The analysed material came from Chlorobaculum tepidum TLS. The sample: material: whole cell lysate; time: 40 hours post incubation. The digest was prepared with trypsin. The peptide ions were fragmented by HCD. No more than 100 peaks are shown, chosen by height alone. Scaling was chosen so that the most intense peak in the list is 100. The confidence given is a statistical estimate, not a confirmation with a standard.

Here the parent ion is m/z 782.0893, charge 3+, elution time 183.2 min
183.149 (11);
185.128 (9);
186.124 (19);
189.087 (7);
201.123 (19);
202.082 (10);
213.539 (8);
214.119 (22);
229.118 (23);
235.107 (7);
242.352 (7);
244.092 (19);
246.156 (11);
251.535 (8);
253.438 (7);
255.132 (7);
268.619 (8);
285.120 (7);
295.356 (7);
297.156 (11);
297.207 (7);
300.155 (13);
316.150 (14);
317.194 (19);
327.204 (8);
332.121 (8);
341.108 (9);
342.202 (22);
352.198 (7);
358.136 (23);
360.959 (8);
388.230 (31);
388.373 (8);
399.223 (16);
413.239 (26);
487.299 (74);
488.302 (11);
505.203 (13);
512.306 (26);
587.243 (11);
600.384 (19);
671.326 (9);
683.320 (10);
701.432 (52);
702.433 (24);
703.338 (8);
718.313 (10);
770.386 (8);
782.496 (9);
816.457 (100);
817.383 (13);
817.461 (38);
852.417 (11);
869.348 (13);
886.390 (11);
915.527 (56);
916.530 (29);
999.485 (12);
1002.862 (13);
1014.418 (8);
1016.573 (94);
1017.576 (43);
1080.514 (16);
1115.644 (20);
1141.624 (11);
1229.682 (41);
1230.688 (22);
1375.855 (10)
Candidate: LDIAVNDQFVNVTVDTIVAAAR, almost certain
Mods: none
Molecular formula: C103H170N28O34
Precursor mass error: +1.1 ppm
Matched intensity: 75%
Bonds covered: 15 of 21
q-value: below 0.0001
Taxon: Chlorobaculum tepidum
Stretches of unproven order: L1-D2, N6-V10, A21-R22
Assigned peaks: 185.128: int. IA, 186.124: int. VN-CO, 201.123: a2, 214.119: int. VN, 229.118: b2, 244.092: int. DQ, 246.156: y2, 300.155: int. DIA, 316.150: int. TVD, 317.194: y3, 342.202: b3, 358.136: int. NDQ, 388.230: y4, 399.223: int. DIAV, 413.239: b4, 487.299: y5, 488.302: y5 iso1, 505.203: int. NDQF, 512.306: b5, 600.384: y6, 701.432: y7, 702.433: y7 iso1, 816.457: y8, 817.461: y8 iso1, 852.417: b8-NH3, 915.527: y9, 916.530: y9 iso1, 999.485: b9-NH3, 1016.573: y10, 1017.576: y10 iso1, 1115.644: y11, 1229.682: y12, 1230.688: y12 iso1